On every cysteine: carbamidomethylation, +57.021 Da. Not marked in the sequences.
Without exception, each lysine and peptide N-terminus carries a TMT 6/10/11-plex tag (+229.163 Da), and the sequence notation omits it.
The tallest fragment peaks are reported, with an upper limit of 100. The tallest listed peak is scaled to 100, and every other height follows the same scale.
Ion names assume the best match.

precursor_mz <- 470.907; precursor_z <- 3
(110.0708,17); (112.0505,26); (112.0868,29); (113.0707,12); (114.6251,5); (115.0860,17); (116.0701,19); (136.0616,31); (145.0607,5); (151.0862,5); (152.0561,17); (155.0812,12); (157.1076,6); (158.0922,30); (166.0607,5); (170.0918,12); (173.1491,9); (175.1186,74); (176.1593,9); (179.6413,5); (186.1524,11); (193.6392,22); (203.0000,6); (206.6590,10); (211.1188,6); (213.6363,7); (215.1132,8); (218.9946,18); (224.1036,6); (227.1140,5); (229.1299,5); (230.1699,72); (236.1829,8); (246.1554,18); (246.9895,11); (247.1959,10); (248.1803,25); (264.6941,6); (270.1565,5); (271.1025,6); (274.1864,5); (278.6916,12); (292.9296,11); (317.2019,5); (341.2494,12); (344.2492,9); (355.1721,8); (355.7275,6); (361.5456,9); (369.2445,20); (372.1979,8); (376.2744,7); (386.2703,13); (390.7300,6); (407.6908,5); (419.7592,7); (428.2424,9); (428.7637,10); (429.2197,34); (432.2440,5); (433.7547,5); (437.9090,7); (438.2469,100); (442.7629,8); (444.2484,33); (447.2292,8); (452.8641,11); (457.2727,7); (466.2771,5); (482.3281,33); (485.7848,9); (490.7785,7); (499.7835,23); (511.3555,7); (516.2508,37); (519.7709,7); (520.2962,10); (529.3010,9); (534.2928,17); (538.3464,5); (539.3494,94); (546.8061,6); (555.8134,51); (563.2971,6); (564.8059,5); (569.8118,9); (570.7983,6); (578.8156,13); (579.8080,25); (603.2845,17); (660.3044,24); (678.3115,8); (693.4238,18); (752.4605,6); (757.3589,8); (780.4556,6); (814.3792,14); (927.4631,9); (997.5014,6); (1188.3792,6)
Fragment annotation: 175.1186 (y1 +R), 246.1554 (y2 +A), 447.2292 (y5 +GGS), 386.2703 (b1 +R), 193.6392 (b1 2+), 278.6916 (b3 2+ +LG), 355.7275 (b5 2+ +PG), 157.1076 (y1-H2O), 158.0922 (y1-NH3), 229.1299 (y2-NH3), 372.1979 (y4-H2O), 429.2197 (y5-H2O), 215.1132 (y5-H2O 2+), 516.2508 (y6-H3PO4), 603.2845 (y7-H3PO4), 660.3044 (y8-H3PO4), 757.3589 (y9-H3PO4), 814.3792 (y10-H3PO4), 407.6908 (y10-H3PO4 2+), 927.4631 (y11-H3PO4), 482.3281 (b2-NH3), 539.3494 (b3-NH3), 693.4238 (b5-NH3), 780.4556 (b6-NH3), 390.7300 (b6-NH3 2+), 433.7547 (b7-H3PO4 2+), 490.7785 (b9-H3PO4 2+), 534.2928 (b10-H3PO4 2+), 569.8118 (b11-H3PO4 2+), 438.2469 (parent-H3PO4 3+), 145.0607 (internal-GS), 155.0812 (internal-GP), 112.0868 (R-NH3 immonium), 230.1699 (cleaved tag)
Match: RLGPGSS[+79.9663]GGSAR
Est. probability: 60%
Lower-ranked matches: RLGPGSSGGS[+79.9663]AR [35%]
The fragments leave the site open.
Taxon: Homo sapiens | Neutral mass: 1409.699 Da

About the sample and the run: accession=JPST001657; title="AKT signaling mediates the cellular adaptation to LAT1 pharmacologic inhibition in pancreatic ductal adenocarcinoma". Origin (species): Homo sapiens. Cleavage enzyme: trypsin. Spectra from Q Exactive.